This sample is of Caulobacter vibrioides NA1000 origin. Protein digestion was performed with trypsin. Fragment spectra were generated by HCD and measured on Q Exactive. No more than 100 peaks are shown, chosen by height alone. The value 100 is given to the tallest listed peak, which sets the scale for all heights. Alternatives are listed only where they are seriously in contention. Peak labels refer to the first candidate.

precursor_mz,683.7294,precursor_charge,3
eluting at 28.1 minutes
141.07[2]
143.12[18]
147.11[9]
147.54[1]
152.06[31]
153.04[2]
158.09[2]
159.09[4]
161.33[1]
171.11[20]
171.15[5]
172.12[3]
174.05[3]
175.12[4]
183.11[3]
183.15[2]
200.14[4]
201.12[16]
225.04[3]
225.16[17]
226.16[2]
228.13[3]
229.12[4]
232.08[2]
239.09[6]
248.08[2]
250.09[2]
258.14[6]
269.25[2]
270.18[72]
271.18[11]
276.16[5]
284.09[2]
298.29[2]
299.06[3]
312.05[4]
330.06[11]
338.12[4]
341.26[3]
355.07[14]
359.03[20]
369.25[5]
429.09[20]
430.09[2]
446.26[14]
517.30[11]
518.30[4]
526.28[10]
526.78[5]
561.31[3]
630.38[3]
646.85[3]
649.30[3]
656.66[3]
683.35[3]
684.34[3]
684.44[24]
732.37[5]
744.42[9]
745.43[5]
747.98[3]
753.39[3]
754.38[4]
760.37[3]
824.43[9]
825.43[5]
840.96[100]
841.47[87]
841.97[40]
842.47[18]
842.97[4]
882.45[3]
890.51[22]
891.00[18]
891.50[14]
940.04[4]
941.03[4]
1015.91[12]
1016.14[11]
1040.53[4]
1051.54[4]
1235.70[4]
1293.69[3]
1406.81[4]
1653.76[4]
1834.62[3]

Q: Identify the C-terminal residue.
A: Lysine, K.

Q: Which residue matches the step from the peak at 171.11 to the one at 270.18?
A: Here the gap is 99.07, a match for valine (V) with its residue mass of 99.07.

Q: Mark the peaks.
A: {"147.11": "y1 +K", "276.16": "y2 +E", "446.26": "y4 +GI", "517.30": "y5 +A", "630.38": "y6 +L", "744.42": "y7 +N", "840.96": "y16²⁺", "890.51": "y17²⁺ +V", "940.04": "y18²⁺ +V", "171.11": "b2 +GL", "270.18": "b3 +V", "369.25": "b4 +V", "561.31": "b11²⁺", "258.14": "y2-H2O", "143.12": "a2", "341.26": "a4", "200.14": "internal LN-CO", "228.13": "internal LN", "172.12": "b2 iso1", "271.18": "b3 iso1", "518.30": "y5 iso1", "841.47": "y16²⁺ iso1", "841.97": "y16²⁺ iso2", "842.47": "y16²⁺ iso3", "891.00": "y17²⁺ iso1", "891.50": "y17²⁺ iso2"}

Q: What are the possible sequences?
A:
#1 GLVVPVVRDADALNLAGIEK | 99%

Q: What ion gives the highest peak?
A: It is y16²⁺ at m/z 840.96: the last 16 residues (PVVRDADALNLAGIEK), charge 2+.